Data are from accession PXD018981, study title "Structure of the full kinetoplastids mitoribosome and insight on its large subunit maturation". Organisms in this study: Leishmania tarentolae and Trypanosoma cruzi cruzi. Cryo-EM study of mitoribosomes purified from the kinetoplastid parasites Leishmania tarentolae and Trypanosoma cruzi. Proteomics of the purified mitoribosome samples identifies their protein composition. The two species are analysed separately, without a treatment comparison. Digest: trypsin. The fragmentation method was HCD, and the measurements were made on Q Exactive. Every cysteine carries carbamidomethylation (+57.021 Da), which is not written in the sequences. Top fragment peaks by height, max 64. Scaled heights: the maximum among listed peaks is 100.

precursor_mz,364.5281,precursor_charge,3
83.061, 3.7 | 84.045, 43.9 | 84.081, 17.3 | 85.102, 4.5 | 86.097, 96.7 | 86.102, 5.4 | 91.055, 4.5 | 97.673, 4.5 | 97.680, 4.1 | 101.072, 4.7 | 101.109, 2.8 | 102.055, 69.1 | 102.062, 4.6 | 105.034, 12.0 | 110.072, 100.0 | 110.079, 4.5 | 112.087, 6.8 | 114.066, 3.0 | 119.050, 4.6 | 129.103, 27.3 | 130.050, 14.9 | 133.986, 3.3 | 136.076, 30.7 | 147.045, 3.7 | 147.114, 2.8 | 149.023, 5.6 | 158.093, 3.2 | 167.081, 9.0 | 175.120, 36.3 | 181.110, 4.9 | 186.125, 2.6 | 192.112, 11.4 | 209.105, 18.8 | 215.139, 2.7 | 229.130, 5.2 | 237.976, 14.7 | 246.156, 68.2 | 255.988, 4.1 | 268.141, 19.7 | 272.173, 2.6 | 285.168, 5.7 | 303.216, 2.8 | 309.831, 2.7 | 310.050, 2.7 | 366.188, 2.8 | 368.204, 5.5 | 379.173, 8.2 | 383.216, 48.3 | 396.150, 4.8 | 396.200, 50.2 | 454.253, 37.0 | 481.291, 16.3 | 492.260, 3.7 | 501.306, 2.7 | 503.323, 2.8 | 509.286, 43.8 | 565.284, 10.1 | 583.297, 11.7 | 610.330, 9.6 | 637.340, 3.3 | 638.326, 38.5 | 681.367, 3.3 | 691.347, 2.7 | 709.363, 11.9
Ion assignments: 110.072 imm. H, 86.097 imm. L/I, 102.055 imm. E, 246.156 y2+, 396.200 b3+, 383.216 y3+, 84.045 a1+, 509.286 b4+, 638.326 b5+, 454.253 y4+, 175.120 y1+, 268.141 b2+, 209.105 AH internal, 481.291 a4+, 709.363 b6+, 583.297 y5+, 192.112 y3++, 565.284 y5-H2O+, 610.330 a5+, 379.173 b3-NH3+, 112.087 imm. R-NH3, 285.168 RQ internal, 368.204 a3+, 229.130 y2-NH3+, 181.110 AH-CO internal, 101.072 imm. Q, 492.260 b4-NH3+, 681.367 a6+, 158.093 y1-NH3+, 366.188 y3-NH3+, 691.347 b6-H2O+
Candidate: (pyro)-QRQLEAHAR
Probability: 99%
Modifications: cyclisation to pyroglutamate on the N-terminus | Error: -0.7 ppm | Explained intensity: 78% | Cleavages seen: 7 of 8 | Precursor neutral mass: 1090.562 Da